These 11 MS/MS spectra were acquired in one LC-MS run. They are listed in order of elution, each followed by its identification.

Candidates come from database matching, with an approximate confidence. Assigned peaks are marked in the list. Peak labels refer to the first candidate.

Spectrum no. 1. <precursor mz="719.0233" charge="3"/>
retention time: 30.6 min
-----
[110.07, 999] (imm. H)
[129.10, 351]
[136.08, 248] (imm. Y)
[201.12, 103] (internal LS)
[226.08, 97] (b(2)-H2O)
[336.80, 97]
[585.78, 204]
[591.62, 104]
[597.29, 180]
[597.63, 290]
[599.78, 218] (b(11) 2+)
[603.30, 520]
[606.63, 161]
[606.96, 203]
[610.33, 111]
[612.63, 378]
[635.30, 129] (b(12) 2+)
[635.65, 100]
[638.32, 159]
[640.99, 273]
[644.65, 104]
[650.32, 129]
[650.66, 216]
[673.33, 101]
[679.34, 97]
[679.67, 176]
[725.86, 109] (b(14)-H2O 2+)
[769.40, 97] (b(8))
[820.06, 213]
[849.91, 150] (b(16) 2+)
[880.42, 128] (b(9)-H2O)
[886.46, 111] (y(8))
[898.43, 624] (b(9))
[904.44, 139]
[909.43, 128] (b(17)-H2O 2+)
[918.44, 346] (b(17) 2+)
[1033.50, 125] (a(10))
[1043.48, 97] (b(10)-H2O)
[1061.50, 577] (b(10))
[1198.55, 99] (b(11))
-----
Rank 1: ENGGARLAEYHAKATEHLST
Confidence in the match: 90%

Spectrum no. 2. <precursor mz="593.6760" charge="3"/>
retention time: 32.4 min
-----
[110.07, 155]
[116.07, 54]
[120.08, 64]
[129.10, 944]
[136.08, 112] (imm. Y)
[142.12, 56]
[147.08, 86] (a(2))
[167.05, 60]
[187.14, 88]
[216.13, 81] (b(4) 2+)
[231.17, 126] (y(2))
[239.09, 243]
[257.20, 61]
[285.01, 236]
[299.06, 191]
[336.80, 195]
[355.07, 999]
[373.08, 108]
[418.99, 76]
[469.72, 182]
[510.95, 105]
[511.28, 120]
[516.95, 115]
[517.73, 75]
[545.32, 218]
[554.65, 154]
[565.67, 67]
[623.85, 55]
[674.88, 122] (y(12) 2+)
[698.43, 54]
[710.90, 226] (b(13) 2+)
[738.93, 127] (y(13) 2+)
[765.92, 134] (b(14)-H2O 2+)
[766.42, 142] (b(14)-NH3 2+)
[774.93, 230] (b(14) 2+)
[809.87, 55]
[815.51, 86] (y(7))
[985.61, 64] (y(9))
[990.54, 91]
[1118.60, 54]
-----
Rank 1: SSKKYAEAVTRAKQIV
Confidence in the match: 90%

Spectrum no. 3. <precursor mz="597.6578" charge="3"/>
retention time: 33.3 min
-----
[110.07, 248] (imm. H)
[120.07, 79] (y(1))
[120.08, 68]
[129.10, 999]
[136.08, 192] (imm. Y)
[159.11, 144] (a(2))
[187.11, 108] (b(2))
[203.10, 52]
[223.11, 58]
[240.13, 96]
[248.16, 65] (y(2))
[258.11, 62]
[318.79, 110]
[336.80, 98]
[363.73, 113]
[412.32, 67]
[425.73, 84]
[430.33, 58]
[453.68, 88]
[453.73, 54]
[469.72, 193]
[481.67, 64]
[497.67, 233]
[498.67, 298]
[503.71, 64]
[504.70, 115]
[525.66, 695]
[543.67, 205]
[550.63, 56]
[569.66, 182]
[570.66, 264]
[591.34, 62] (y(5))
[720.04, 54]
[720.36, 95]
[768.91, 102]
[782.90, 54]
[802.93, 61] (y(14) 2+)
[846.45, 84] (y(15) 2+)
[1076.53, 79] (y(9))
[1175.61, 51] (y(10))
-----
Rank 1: VSTSLKVYQGHTLEKT
Confidence in the match: 90%

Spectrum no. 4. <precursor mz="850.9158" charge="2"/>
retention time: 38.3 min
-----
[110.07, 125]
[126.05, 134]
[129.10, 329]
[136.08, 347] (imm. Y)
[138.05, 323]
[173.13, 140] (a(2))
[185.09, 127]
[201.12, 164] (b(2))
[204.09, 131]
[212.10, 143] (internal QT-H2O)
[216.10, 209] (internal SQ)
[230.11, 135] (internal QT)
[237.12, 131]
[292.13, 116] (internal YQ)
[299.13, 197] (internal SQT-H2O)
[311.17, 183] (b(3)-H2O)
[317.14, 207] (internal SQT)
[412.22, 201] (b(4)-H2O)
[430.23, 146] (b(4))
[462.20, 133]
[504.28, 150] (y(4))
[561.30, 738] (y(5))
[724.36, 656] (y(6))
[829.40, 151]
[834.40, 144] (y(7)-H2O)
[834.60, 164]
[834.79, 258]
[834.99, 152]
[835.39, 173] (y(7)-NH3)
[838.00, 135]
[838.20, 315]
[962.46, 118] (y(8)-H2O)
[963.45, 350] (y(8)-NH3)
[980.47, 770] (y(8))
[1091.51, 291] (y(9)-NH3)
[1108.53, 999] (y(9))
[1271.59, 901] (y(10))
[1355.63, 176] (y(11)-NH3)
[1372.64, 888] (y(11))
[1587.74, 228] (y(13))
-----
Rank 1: ISQTYQQQYGRSLE
Confidence in the match: 99%

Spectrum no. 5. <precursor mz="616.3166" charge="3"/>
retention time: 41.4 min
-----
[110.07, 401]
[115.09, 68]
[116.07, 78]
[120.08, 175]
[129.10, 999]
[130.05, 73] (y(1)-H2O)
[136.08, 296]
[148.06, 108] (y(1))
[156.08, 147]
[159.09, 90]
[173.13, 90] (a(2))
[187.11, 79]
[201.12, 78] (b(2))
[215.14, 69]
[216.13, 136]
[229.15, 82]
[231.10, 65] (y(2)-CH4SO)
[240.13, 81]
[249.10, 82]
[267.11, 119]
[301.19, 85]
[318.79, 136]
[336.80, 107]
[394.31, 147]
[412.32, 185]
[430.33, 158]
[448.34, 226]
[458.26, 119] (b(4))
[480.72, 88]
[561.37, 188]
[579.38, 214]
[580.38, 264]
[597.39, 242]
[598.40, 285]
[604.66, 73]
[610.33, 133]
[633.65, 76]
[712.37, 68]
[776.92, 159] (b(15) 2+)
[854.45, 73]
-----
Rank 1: LSKELQAAQARLGADM[+15.9949]E
Confidence in the match: 90%

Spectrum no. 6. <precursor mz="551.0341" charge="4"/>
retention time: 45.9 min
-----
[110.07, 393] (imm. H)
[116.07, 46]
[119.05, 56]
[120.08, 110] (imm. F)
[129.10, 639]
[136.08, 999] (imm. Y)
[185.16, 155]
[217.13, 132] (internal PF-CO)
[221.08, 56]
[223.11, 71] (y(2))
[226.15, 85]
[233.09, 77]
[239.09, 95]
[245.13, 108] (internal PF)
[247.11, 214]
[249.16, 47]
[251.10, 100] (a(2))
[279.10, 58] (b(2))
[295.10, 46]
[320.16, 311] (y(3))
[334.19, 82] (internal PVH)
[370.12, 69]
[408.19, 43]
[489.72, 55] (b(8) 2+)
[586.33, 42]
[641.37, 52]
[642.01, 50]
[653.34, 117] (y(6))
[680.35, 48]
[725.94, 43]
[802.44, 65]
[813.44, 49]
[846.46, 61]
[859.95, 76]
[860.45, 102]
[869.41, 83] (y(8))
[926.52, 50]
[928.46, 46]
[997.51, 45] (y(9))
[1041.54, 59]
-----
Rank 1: YDGSHRYVILKSEPVHPFG
Confidence in the match: 90%

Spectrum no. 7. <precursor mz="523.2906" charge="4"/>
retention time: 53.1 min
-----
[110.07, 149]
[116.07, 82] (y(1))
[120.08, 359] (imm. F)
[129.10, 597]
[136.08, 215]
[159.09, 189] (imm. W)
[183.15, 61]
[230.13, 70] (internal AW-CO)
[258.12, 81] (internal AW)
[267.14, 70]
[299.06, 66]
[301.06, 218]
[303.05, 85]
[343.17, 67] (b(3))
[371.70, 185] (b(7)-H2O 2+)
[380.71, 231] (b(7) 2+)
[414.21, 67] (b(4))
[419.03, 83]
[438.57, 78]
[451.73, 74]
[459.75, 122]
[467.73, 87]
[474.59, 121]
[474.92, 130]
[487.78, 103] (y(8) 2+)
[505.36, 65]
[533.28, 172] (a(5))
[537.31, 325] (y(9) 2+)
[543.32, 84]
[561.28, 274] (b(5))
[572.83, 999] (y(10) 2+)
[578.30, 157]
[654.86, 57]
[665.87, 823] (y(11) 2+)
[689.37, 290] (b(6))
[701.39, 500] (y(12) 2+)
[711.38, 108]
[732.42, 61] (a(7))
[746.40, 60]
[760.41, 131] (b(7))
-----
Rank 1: GERAFKAWAVARLSQRFP
Confidence in the match: 99%

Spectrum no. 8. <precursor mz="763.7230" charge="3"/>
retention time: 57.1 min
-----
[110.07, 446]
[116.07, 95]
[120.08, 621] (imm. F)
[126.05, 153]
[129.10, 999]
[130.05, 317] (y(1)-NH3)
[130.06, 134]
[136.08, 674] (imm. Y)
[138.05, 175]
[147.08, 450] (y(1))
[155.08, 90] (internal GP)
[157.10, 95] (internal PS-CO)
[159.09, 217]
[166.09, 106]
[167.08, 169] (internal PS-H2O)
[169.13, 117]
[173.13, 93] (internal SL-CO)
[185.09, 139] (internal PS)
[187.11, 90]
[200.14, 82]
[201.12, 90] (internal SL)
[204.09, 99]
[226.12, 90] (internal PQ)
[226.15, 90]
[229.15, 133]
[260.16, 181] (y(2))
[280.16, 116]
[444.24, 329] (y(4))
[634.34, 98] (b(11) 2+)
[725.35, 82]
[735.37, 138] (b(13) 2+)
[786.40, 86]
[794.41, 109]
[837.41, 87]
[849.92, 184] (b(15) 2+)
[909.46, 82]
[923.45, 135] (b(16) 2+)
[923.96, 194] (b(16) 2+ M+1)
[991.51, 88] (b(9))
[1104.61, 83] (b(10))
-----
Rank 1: RKTPQGPPEIYSDTQFPSLQ
Confidence in the match: 90%

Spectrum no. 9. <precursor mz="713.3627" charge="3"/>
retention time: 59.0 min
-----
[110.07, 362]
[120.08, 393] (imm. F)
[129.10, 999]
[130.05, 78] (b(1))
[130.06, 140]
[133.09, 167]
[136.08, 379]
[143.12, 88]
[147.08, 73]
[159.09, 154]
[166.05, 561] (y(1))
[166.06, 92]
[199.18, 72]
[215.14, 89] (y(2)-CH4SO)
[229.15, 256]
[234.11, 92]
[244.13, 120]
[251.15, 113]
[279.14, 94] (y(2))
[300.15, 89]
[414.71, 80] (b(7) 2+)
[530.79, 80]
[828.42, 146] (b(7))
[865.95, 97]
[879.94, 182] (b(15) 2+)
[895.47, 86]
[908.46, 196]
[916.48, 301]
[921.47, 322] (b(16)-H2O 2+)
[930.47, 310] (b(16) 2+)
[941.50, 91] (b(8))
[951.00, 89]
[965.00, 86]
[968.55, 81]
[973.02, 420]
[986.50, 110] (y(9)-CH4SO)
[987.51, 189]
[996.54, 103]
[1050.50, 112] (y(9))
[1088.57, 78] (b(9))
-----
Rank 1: [+42.0106]-SGKDRIEIFPSRMAQTIM[+15.9949]
Confidence in the match: 90%

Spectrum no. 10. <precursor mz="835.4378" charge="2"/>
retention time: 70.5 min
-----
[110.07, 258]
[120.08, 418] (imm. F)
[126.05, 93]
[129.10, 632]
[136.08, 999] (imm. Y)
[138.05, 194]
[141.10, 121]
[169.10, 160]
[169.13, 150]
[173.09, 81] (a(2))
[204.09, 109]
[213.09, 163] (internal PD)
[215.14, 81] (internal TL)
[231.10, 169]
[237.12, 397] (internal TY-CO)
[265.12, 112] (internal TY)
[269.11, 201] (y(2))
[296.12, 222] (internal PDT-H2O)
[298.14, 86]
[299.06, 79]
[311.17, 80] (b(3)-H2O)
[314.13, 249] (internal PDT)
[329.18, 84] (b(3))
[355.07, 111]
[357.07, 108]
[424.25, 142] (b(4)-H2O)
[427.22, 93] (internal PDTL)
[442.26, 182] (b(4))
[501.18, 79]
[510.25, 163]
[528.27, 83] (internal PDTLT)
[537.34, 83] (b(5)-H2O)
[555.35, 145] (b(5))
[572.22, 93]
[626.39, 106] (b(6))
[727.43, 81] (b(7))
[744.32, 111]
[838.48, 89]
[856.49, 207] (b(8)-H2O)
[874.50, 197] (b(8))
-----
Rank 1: EAKLIATFPDTLTYS
Confidence in the match: 99%

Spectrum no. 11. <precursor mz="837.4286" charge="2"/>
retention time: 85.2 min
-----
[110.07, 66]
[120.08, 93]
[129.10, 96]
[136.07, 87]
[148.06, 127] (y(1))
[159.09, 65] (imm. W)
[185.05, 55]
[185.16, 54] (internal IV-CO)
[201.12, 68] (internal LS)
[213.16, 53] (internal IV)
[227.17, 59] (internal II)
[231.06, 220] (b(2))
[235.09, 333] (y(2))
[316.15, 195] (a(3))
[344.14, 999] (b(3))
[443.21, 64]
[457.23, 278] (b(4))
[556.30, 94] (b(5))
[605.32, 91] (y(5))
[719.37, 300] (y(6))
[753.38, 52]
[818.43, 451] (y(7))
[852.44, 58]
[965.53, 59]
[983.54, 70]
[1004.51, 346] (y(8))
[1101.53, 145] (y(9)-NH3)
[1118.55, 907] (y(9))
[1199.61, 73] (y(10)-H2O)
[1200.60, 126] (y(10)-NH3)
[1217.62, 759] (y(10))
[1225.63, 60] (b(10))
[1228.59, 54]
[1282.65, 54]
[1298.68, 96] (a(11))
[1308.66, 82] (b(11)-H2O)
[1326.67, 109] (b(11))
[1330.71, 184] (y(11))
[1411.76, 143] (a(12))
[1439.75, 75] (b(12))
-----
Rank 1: DDIIVNWVNRTLSE
Confidence in the match: 99%

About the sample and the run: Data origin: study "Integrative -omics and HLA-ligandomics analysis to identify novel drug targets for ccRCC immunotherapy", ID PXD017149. organism=Homo sapiens. HLA ligandomics of clear cell renal cell carcinoma tumors, paired non-tumor kidney tissue and benign tissues was used to find tumor-exclusive HLA-presented peptides. These were intersected with ccRCC-enriched pathway genes from transcriptomics to propose immunotherapy targets. HLA class I (W6/32) and class II (Tü39, L243) peptide complexes immunoaffinity purified from tissue; peptides analysed by reversed-phase nanoLC-MS/MS on LTQ Orbitrap, five technical replicates per sample; Proteome Discoverer search, unspecific cleavage, 5% FDR. Experimental condition: material: tumor tissue; clinical group: clear cell renal cell carcinoma; extract: HLA class II peptides (Tü39 and L243 immunoprecipitation). The peptides under study were measured in the absence of a protease digestion step. Acquisition details: instrument LTQ Orbitrap, fragmentation HCD.